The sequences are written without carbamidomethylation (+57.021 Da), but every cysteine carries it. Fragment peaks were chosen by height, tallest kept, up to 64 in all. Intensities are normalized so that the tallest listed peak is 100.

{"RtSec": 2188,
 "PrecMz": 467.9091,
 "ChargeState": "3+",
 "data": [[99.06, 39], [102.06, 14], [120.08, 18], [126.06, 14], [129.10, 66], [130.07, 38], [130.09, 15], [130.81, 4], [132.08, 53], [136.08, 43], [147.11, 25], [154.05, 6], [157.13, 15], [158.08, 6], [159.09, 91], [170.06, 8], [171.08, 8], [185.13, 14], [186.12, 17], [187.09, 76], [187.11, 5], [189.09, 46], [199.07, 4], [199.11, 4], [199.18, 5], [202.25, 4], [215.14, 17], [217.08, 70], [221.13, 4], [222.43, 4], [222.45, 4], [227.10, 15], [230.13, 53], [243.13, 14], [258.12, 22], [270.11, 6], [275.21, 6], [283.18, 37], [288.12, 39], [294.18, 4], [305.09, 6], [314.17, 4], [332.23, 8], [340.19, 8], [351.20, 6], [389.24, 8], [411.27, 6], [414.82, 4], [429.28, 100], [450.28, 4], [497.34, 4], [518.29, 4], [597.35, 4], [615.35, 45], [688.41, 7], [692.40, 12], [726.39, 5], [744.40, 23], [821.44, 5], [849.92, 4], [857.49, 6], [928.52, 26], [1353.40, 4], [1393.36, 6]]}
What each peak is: 147.11 y1 +K, 275.21 y2 +K, 332.23 y3 +G, 429.28 y4 +P, 615.35 y5 +W, 744.40 y6 +E, 857.49 y7 +L, 928.52 y8 +A, 258.12 b2 +AW, 129.10 y1-H2O, 130.09 y1-NH3, 411.27 y4-H2O, 726.39 y6-H2O, 230.13 a2, 270.11 SEA-H2O internal, 283.18 PGK internal, 288.12 SEA internal, 314.17 EAL internal, 102.06 imm(E), 159.09 imm(W)
Best match: AWSEALEWPGKK - high, 99%
PTMs: none
Chemical formula: C66H96N16O18
Theoretical neutral mass: 1400.7089 Da
Mass error: -2.4 ppm
Matched intensity: 48%
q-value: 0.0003
From protein: Carboxypeptidase (SMACR_01911, A0A8S8ZX07)
Order not fixed by the main ion series: A1-W2, S3-E4

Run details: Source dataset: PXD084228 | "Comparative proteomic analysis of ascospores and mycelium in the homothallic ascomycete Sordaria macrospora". Sample: Sordaria macrospora. Conditions of this sample: genotype: wild type; medium: SWG medium. Peptides were produced with trypsin as the protease. Instrument = Q Exactive HF; fragmentation = HCD.